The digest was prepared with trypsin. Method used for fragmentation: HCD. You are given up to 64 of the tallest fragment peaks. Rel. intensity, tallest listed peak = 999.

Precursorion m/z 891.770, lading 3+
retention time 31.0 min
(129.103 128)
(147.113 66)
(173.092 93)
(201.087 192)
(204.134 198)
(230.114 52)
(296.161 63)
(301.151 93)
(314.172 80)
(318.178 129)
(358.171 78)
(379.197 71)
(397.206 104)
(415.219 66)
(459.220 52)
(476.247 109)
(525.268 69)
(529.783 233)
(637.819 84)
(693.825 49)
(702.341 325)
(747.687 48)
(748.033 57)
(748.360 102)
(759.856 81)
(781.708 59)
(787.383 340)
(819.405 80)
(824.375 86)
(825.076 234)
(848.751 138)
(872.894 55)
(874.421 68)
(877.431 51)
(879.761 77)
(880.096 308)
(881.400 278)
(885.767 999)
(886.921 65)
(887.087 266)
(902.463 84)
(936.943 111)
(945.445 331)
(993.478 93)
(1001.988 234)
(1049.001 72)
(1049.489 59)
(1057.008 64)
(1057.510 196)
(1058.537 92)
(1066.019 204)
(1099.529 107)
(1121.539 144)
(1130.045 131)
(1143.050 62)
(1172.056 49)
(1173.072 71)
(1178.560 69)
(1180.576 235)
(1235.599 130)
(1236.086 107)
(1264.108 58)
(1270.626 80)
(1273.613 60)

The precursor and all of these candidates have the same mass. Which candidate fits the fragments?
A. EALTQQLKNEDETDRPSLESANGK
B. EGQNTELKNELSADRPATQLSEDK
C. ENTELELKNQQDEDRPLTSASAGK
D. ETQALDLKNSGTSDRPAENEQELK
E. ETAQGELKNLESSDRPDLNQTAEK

A (EALTQQLKNEDETDRPSLESANGK). Matched b and y ions stand at 25 for A, 2 for B, 4 for C, 6 for D and 3 for E.

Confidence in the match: 99%
Labelled peaks:
885.767 prec-H2O+++
787.383 y21+++
945.445 y17++
702.341 y13++
881.400 y16++
1180.576 y21++
825.076 y22+++
1001.988 y18++
529.783 y10++
1066.019 y19++
204.134 y2+
1057.510 y19-NH3++
201.087 b2+
1121.539 y20-NH3++
848.751 y23+++
1130.045 y20++
1235.599 b22++
318.178 y3+
129.103 y1-H2O+
936.943 y17-NH3++
476.247 y5+
1099.529 b19++
397.206 b4-H2O+
173.092 a2+
993.478 y18-NH3++
301.151 y3-NH3+
824.375 y15++
637.819 y12++
902.463 y9+
759.856 y14++
314.172 b3+
1270.626 b11+
358.171 internal TQQ
525.268 b5-H2O+
1178.560 b21++
415.219 b4+
147.113 y1+
1057.008 y19-H2O++
296.161 b3-H2O+
1143.050 b20++
1264.108 b23++
872.894 y16-NH3++
230.114 y5-NH3++
459.220 y5-NH3+
877.431 b15-H2O++
1172.056 y21-NH3++
693.825 y13-NH3++